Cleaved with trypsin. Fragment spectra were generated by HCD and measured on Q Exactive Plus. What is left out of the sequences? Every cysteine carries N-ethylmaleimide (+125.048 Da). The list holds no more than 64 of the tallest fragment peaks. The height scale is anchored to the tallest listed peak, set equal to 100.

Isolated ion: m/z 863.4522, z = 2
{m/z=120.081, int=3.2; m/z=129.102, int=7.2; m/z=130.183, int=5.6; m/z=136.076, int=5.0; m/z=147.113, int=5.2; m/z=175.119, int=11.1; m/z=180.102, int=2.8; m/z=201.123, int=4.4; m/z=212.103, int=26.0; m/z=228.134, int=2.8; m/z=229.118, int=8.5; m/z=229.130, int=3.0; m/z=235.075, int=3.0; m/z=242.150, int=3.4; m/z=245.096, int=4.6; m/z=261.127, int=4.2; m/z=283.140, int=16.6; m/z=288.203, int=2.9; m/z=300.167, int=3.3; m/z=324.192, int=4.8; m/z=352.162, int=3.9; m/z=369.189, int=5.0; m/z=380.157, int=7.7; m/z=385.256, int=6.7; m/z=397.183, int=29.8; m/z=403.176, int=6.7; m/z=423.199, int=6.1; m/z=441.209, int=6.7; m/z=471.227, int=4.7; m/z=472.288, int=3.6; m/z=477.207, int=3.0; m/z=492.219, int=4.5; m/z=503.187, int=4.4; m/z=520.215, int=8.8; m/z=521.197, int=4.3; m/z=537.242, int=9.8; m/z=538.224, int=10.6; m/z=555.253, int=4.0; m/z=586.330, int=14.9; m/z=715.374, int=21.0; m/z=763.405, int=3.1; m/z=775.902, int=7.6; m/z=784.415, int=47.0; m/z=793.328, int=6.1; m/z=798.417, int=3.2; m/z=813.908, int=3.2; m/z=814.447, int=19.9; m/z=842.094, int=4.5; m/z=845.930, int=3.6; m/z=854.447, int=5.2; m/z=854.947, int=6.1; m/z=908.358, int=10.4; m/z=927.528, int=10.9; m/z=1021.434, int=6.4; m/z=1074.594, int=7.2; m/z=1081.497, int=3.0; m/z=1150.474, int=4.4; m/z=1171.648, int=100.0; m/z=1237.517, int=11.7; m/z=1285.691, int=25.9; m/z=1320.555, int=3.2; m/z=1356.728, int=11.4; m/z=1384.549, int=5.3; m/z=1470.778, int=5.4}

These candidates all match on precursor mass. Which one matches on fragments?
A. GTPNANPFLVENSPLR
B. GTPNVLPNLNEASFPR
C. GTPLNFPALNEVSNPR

A; GTPNANPFLVENSPLR. Matched ions (b and y): 16 for A, 4 for B and 4 for C.

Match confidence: 99%
Marked peaks:
| m/z | ion |
|---|---|
| 120.081 | imm(F) |
| 175.119 | y1 |
| 201.123 | internal VE-CO |
| 212.103 | internal PN |
| 228.134 | a3 |
| 229.118 | internal VE |
| 283.140 | internal PNA |
| 288.203 | y2 |
| 352.162 | b4-H2O |
| 385.256 | y3 |
| 397.183 | internal PNAN |
| 423.199 | b5-H2O |
| 441.209 | b5 |
| 472.288 | y4 |
| 537.242 | b6-H2O |
| 538.224 | b6-NH3 |
| 555.253 | b6 |
| 586.330 | y5 |
| 715.374 | y6 |
| 775.902 | y14-NH3 2+ |
| 784.415 | y14 2+ |
| 814.447 | y7 |
| 854.447 | precursor-H2O 2+ |
| 854.947 | precursor-H2O 2+ isotope |
| 927.528 | y8 |
| 1074.594 | y9 |
| 1171.648 | y10 |
| 1285.691 | y11 |
| 1356.728 | y12 |
| 1470.778 | y13 |